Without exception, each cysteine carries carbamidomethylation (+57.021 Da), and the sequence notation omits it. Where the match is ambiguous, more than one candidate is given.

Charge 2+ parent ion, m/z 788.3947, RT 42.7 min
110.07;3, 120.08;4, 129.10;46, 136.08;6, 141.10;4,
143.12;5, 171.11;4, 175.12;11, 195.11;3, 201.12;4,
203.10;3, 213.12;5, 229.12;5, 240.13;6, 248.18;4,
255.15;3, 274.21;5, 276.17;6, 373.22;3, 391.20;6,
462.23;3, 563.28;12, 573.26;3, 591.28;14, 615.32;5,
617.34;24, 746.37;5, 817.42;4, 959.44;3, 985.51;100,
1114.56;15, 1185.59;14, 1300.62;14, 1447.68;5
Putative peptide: KFDAEPAAEPFTPR (prob. 99%)
Modifications: none
Precursor mass error: +1.2 ppm
Intensity explained: 73%
From protein: Bacillithiol biosynthesis deacetylase BshB1 (MXAN_6194, Q1CZ48)
Position in protein: 149-162
Taxon: Myxococcus xanthus
Marked peaks: 120.08 (imm(F)), 175.12 (y1), 240.13 (int. PAA), 248.18 (a2), 255.15 (y2-NH3), 276.17 (b2), 373.22 (y3), 391.20 (b3), 462.23 (b4), 563.28 (a5), 573.26 (b5-H2O), 591.28 (b5), 617.34 (y5), 746.37 (y6), 817.42 (y7), 959.44 (b9), 985.51 (y9), 1114.56 (y10), 1185.59 (y11), 1300.62 (y12), 1447.68 (y13)

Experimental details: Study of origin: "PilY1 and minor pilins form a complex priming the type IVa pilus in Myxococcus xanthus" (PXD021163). Sample source (organism): Myxococcus xanthus DK 1622. Recorded for this sample: strain: DK1622 derivative. Enzyme used for proteolysis: trypsin. Which instrument? Q Exactive.